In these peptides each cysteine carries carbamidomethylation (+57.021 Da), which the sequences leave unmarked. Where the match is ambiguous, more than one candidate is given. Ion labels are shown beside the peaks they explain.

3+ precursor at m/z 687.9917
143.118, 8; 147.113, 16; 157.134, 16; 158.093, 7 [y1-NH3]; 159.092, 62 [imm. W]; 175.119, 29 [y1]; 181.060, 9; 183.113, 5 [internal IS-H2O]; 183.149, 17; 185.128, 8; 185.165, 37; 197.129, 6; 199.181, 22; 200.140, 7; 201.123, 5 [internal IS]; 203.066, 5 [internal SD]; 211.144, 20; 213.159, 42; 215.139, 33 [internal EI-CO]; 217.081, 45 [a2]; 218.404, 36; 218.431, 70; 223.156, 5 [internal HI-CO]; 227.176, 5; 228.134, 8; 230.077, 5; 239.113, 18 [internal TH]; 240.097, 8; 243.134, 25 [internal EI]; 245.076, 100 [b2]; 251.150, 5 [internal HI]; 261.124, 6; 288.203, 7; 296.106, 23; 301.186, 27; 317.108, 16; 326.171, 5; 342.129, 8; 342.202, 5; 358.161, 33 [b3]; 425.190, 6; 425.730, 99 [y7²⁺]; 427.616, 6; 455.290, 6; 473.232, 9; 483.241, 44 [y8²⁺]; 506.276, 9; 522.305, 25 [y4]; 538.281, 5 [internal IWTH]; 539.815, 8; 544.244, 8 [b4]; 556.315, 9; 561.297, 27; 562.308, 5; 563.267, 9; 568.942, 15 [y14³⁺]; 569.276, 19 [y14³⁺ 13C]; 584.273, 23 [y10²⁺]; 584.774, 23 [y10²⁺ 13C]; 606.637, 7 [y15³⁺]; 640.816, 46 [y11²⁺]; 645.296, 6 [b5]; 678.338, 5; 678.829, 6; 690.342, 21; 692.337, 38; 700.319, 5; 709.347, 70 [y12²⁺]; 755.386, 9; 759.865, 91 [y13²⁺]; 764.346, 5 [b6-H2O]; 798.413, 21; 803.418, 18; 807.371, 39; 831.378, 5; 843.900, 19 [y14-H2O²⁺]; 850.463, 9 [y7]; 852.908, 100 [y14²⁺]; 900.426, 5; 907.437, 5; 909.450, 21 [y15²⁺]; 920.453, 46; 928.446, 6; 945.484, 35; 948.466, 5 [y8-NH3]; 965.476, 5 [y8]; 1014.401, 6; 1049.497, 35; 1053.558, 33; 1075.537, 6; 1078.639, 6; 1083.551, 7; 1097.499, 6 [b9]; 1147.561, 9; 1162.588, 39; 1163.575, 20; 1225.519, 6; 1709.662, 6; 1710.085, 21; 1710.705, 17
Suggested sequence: DEIWTHISDDGRDFISR
Match probability: 99%
Modifications: none | Chemical formula: C89H132N26O31 | Precursor error: -0.9 ppm | Bond coverage: 10 of 16
Probably co-isolated: LVLELDGETVMR [z=2] - b2 213.159, y4 506.276, y6 692.337, y7 807.371, y8 920.453, y9 1049.497

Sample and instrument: Organism: Drosophila melanogaster. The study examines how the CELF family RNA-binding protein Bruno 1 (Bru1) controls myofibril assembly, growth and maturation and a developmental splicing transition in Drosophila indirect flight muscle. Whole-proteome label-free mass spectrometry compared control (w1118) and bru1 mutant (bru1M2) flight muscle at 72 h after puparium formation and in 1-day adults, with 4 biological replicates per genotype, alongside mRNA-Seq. Sample details: material: flight muscle. Digested with trypsin. MS/MS on Q Exactive HF, fragmentation by HCD.